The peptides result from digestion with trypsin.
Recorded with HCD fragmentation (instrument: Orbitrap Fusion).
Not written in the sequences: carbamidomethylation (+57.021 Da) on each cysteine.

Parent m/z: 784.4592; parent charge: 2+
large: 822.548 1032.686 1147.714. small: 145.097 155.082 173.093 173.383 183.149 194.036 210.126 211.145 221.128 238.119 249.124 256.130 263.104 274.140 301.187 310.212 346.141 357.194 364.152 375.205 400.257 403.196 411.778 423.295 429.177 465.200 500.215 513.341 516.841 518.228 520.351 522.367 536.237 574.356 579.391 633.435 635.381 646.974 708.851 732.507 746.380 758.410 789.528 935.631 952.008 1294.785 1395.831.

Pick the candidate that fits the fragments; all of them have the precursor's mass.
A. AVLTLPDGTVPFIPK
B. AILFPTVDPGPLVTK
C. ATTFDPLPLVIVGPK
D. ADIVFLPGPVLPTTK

C - ATTFDPLPLVIVGPK. Matches among the b and y ions: 0 for A, 0 for B, 16 for C and 0 for D.

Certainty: near certain
Peak assignments:
ion	m/z
a2	145.097
b2-H2O	155.082
b2	173.093
int PL-CO	183.149
int PL	211.145
int TF-CO	221.128
int TF	249.124
b3-H2O	256.130
int FD	263.104
b3	274.140
y3	301.187
int PLV	310.212
int TFD-H2O	346.141
int TFD	364.152
y4	400.257
b4-H2O	403.196
y8(2+)	411.778
int LPLV	423.295
int TTFD	465.200
y5	513.341
y10(2+)	516.841
b5-H2O	518.228
int PLPLV	520.351
int PLVIV	522.367
b5	536.237
y11(2+)	574.356
int PLVIVG	579.391
int PLPLVI	633.435
b7	746.380
y8	822.548
y9	935.631
y10	1032.686
y11	1147.714
y12	1294.785
y13	1395.831